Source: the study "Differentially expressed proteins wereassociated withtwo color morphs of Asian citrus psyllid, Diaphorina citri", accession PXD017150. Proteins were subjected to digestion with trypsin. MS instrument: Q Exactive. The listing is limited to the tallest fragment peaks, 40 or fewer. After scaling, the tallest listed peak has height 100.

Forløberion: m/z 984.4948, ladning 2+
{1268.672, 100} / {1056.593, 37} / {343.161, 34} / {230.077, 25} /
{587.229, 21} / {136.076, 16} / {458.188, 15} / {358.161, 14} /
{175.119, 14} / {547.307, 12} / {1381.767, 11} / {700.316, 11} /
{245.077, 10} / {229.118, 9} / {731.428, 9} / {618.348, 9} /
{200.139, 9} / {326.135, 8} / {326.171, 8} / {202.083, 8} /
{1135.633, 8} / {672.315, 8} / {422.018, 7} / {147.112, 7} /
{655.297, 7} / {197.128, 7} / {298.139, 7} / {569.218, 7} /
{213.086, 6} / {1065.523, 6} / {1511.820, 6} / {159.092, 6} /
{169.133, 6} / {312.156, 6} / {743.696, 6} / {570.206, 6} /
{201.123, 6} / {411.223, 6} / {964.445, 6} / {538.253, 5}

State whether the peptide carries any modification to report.
Modifications to report: none.

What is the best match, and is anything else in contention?
1. NDLDELPDPLDLATGLEK | 0.99

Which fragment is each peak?
147.11 = y1, 201.12 = internal DL-CO, 202.08 = a2, 213.09 = internal PD, 229.12 = internal DL, 230.08 = b2, 245.08 = internal DE, 326.14 = b3-NH3, 326.17 = internal LPD, 343.16 = b3, 358.16 = internal LDE, 458.19 = b4, 538.25 = internal PDPLD, 547.31 = y5, 569.22 = b5-H2O, 570.21 = b5-NH3, 587.23 = b5, 618.35 = y6, 672.32 = a6, 700.32 = b6, 731.43 = y7, 1056.59 = y10, 1268.67 = y12, 1381.77 = y13